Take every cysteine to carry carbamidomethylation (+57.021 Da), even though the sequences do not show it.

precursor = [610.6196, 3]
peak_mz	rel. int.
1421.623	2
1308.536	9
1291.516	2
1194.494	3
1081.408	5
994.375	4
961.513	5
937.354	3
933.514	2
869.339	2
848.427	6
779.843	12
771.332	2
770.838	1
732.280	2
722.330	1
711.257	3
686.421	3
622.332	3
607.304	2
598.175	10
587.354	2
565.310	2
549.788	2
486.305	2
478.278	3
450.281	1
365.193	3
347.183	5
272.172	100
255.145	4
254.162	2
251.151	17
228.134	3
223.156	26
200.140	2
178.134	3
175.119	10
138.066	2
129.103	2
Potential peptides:
1) HINLSGPELHDDDDPR - very high
Formula: C76H116N24O29
Mass error: +1.6 ppm
Share of listed intensity explained: 80%
Bonds covered: 12 of 15
Protein: Manganese/iron ABC transporter ATP-binding protein (GPY51_20590, A0A6L9JPA4)
Protein's organism: Photorhabdus laumondii
Measured neutral mass: 1828.837 Da
Residues the ladder does not order: H1-I2, P7-E8
Annotation: 175.119 y1 | 200.140 int(IN-CO) | 223.156 a2 | 228.134 int(IN) | 251.151 b2 | 254.162 y2-H2O | 255.145 y2-NH3 | 272.172 y2 | 347.183 b3-H2O | 365.193 b3 | 450.281 a4 | 478.278 b4 | 549.788 b10++ | 565.310 b5 | 607.304 b11++ | 622.332 b6 | 722.330 b13++ | 732.280 y6 | 770.838 b14-H2O++ | 771.332 b14-NH3++ | 779.843 b14++ | 848.427 b8 | 869.339 y7 | 933.514 a9 | 961.513 b9

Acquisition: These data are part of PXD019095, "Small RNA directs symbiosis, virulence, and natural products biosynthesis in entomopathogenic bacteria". Material from Photorhabdus laumondii was analysed. The protease used was trypsin. MS instrument: Q Exactive.